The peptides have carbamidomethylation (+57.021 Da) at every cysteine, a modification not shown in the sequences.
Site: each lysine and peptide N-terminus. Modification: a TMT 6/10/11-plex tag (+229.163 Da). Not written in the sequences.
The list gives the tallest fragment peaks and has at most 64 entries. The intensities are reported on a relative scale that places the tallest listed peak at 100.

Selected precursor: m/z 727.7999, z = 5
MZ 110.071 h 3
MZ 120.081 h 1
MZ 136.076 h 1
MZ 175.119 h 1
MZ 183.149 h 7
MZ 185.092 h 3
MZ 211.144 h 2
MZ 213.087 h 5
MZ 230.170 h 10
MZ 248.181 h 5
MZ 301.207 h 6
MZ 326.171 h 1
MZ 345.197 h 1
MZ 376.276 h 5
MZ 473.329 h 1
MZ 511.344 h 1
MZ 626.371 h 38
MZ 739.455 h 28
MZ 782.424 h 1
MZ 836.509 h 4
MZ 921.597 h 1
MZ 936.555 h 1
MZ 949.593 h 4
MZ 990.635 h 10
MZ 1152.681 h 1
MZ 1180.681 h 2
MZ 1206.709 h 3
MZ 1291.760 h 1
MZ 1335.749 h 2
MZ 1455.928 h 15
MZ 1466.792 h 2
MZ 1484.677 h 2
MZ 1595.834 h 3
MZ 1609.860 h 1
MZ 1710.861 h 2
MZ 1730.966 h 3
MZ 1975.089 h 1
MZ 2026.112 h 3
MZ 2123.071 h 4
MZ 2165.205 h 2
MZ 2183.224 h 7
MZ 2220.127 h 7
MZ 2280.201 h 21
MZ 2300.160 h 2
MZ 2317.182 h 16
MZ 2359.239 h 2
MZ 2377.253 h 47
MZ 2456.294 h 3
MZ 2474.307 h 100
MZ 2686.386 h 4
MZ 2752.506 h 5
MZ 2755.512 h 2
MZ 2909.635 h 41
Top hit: APLDIPIPDPPPKDDEMETDKQEK [0.99]
Mods: only the fixed ones
Explained intensity: 71%
Source protein: Proteasome activator complex subunit 2 (PSME2, Q9UL46)
Protein positions: 62-85
Protein's organism: Homo sapiens
Measured neutral mass: 3633.963 Da
Labelled peaks: 2474.307 = y15; 2377.253 = y14; 626.371 = b4; 739.455 = b5; 2280.201 = y13; 230.170 = whole tag; 990.635 = y4; 183.149 = internal PL-28; 301.207 = b1; 376.276 = y1; 213.087 = internal PD; 949.593 = b7; 836.509 = b6; 2686.386 = y17; 2456.294 = y15-18; 1595.834 = y9; 1206.709 = y6; 185.092 = internal PD-28; 1710.861 = y10; 1466.792 = y8; 211.144 = internal PL; 1335.749 = y7; 2359.239 = y14-18; 326.171 = internal PLD; 921.597 = a7; 511.344 = b3; 782.424 = internal PPKDD

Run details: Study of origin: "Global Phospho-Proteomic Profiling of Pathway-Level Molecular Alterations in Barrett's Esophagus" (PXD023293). In terms of species, the sample is from Homo sapiens. Recorded for this sample: material: esophageal biopsy; multiplexed: Barrett's esophagus, paired adjacent normal and non-Barrett's control biopsies. The digesting enzyme was trypsin. The spectra were recorded on Q Exactive HF-X. Where isotope peaks gave a fragment's charge, it was converted to its singly charged m/z.